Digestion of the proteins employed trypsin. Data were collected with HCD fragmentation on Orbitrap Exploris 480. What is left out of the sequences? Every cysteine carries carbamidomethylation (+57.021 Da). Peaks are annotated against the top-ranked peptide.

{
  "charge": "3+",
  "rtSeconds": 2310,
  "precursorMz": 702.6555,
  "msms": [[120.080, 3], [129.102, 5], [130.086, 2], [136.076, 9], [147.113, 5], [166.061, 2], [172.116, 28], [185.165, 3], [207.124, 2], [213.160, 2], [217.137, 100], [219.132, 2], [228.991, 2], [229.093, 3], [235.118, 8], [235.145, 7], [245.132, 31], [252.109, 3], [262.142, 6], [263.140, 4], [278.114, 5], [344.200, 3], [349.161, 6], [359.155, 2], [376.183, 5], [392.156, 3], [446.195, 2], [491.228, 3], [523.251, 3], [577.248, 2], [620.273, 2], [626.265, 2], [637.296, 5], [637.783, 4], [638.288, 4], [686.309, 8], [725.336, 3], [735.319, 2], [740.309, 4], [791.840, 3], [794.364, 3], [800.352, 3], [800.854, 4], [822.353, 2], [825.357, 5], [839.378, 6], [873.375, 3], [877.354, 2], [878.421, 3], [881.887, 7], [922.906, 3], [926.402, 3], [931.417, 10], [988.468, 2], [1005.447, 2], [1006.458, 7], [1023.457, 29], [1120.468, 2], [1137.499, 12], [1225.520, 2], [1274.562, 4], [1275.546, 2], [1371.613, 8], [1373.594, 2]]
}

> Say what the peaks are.
immonium F	120.08
y1-H2O	129.10
y1-NH3	130.09
immonium Y	136.08
y1	147.11
int IV-CO	185.17
int PH-CO	207.12
int IV	213.16
a2	217.14
int NN	229.09
int PH	235.12
int VY-CO	235.15
b2	245.13
int HN	252.11
y2	262.14
int VY	263.14
int YN	278.11
b3	344.20
int NPH	349.16
y3-NH3	359.16
y3	376.18
int YNN	392.16
int VYNN	491.23
y4	523.25
y5-NH3	620.27
y5	637.30
y11^2+	637.78
y11^2+ iso1	638.29
y12^2+	686.31
y14-NH3^2+	791.84
y14^2+	800.35
y14^2+ iso1	800.85
y7	825.36
y15-NH3^2+	873.38
y15^2+	881.89
b16^2+	922.91
y8	926.40
y16^2+	931.42
y9-H2O	1005.45
y9	1023.46
y10-NH3	1120.47
y10	1137.50
y11	1274.56
y12	1371.61

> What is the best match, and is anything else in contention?
MIVYNNPHNPTGMNFNDK - secure

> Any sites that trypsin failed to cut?
Zero.

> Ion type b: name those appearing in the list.
b2, b3 and b16.